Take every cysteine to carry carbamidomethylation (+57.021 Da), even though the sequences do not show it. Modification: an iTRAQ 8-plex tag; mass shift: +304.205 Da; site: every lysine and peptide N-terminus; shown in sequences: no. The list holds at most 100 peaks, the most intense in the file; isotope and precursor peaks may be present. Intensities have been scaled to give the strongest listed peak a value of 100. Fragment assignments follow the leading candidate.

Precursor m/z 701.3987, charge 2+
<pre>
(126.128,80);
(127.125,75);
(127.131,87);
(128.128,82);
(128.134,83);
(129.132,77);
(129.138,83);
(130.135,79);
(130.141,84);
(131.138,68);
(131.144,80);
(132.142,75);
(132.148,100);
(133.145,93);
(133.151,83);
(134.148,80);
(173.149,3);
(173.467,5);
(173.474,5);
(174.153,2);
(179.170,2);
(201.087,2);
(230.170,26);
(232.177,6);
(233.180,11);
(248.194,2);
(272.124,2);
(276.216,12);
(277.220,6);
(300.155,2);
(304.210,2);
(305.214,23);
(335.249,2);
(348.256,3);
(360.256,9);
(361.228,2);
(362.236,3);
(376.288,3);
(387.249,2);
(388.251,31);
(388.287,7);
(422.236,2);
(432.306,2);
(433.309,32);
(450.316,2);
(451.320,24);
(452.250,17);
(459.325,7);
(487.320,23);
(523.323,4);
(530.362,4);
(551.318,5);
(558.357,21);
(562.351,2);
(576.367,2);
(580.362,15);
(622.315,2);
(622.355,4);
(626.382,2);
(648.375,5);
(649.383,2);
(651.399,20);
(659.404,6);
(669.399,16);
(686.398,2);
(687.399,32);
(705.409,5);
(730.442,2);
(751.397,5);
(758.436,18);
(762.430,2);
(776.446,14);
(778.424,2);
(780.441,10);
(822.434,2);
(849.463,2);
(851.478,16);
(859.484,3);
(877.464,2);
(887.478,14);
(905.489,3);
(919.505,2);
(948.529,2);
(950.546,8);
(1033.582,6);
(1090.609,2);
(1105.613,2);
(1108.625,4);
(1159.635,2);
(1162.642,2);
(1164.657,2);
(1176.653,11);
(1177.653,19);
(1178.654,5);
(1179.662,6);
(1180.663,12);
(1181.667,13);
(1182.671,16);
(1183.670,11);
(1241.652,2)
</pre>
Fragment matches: 451.32 -> y1 +K, 580.36 -> y2 +E, 651.40 -> y3 +A, 780.44 -> y4 +E, 851.48 -> y5 +A, 950.55 -> y6 +V, 452.25 -> b1 +M(ox), 551.32 -> b2 +V, 622.36 -> b3 +A, 751.40 -> b4 +E, 822.43 -> b5 +A, 433.31 -> y1-H2O, 562.35 -> y2-H2O, 762.43 -> y4-H2O, 487.32 -> b2-CH4SO, 558.36 -> b3-CH4SO, 687.40 -> b4-CH4SO, 758.44 -> b5-CH4SO, 887.48 -> b6-CH4SO, 523.32 -> a2, 669.40 -> parent-CH4SO 2+, 305.21 -> cleaved tag
First choice: M(ox)VAEAEK (probable, 90%)
Mass error: +2.4 ppm; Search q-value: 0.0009; Residues the ladder does not order: none

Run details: Biological source: Saccharomyces cerevisiae. Digestion enzyme: trypsin. How were the ions fragmented? By HCD.